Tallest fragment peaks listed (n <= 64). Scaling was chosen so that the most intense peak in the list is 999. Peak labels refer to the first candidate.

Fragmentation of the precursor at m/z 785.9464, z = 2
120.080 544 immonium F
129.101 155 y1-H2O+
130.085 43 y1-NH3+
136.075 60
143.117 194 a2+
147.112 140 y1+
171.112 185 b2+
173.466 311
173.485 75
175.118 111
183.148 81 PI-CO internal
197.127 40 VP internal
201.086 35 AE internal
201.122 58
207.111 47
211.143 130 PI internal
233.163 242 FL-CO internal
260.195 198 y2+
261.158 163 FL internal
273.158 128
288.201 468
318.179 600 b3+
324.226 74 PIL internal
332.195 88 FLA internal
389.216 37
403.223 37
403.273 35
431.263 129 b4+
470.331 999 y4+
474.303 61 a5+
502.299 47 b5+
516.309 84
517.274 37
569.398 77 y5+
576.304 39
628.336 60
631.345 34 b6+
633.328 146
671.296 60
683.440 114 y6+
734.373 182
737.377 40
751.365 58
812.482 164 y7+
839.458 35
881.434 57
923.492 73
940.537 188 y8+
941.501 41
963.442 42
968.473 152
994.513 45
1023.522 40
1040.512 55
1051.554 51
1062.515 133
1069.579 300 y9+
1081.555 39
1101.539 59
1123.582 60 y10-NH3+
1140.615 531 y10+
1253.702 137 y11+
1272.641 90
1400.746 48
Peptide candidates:
  AVFLAEQENVPILK | 0.99
Modified residues: none; Chemical formula: C73H119N17O21; Mass error: +1.0 ppm; Matched intensity: 65%; Cleavages seen: 11 of 13; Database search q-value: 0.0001; Measured neutral mass: 1569.878 Da

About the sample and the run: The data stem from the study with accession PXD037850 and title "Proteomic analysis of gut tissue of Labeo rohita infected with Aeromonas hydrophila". Species of origin: Labeo rohita. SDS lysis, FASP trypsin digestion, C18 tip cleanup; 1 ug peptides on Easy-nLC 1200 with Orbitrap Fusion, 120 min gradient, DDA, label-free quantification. Sample conditions: material: intestine tissue; treatment: vehicle (PBS injection); time: 48 hours post infection. enzyme=trypsin. Instrument and fragmentation method: Orbitrap Fusion, HCD.